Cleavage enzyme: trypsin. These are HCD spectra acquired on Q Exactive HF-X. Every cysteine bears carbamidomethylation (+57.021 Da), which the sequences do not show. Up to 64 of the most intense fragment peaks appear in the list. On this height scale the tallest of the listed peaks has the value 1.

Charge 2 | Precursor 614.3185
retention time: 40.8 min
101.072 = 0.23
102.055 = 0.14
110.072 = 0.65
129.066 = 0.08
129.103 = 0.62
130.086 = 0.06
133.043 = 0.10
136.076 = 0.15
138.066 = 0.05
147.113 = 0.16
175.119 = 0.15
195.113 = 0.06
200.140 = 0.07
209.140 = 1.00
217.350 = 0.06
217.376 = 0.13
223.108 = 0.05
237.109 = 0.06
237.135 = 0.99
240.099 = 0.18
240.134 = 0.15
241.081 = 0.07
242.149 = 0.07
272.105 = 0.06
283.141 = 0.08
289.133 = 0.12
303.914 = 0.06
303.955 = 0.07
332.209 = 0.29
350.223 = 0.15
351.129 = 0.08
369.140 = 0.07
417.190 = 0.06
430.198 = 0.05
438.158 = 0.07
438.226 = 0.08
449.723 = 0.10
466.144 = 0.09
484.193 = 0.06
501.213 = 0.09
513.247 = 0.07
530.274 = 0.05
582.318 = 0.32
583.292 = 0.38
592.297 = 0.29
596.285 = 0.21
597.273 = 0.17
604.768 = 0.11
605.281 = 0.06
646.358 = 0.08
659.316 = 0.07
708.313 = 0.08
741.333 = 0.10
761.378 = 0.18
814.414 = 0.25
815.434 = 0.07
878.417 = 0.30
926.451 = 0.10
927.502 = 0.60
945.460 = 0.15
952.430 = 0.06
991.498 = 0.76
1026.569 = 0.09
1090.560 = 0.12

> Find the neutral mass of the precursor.
The neutral mass is 1226.622 Da, from (m/z − 1.00728) × 2.

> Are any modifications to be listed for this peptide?
Yes, as follows: oxidation on M7.

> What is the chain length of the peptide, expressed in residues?
11 residues.

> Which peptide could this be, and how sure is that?
HVIGLQM(ox)GSNR
ID confidence: 99%

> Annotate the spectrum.
immonium Q	101.072
immonium H	110.072
y1	175.119
a2	209.140
b2	237.135
b3-18	332.209
b3	350.223
parent-64^2+	582.318
y6	708.313
y8-64	814.414
y8	878.417
y9-64	927.502
y9	991.498
y10-64	1026.569
y10	1090.560

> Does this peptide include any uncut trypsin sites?
Missed sites: 0.